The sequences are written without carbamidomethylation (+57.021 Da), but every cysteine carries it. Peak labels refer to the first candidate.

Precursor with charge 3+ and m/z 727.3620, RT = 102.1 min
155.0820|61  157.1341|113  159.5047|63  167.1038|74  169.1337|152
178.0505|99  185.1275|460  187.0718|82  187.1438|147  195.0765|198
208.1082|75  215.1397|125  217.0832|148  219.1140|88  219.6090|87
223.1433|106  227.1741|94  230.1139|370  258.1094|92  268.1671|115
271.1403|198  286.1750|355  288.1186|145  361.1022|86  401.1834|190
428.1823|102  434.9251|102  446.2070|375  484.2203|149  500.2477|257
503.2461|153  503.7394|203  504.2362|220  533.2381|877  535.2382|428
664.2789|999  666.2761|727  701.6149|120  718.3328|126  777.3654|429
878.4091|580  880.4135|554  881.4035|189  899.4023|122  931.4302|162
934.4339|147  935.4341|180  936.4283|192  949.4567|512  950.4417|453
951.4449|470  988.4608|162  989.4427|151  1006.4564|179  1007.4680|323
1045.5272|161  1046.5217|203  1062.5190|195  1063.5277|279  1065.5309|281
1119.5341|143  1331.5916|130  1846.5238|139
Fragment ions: 185.1275 = y1 +R[Label:13C(6)15N(4)], 286.1750 = y2 +T, 446.2070 = y3 +C, 533.2381 = y4 +S, 664.2789 = y5 +M, 777.3654 = y6 +L, 878.4091 = y7 +T, 949.4567 = y8 +A, 230.1139 = b2 +TQ, 401.1834 = b4 +GN, 500.2477 = b5 +V, 934.4339 = b9, 268.1671 = y2-H2O, 931.4302 = y8-H2O, 187.0718 = int(DA), 187.1438 = int(TL-CO), 215.1397 = int(TL), 217.0832 = int(TD), 219.1140 = int(FA), 227.1741 = int(IL), 271.1403 = int(GNV), 288.1186 = int(ATD)
Candidate sequences:
  TQGNVFATDAILATLMSCTR[Label:13C(6)15N(4)] - 99%
Mass error: +0.0 ppm
Explained intensity: 46%
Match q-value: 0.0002
Source protein: Eukaryotic translation initiation factor 3 subunit D (EIF3D, O15371)
Position in protein: 241-260
Organism: Homo sapiens
Observed mass: 2179.064 Da
Order not fixed by the main ion series: T1-Q2, G3-N4, F6-D9, A10-L12

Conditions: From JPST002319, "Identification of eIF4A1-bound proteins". The analysed material came from Homo sapiens. SILAC labelling (light naive, heavy SBP-eIF4A1); streptavidin pulldown from lysates; pulldowns pooled; LC-MS/MS on Q Exactive. The sample: strain: HEK293; material: cells; extract: streptavidin pulldown; silac mix: light naive cells vs heavy SBP-tagged eIF4A1-expressing cells. Proteins were digested with trypsin. Acquired on Q Exactive.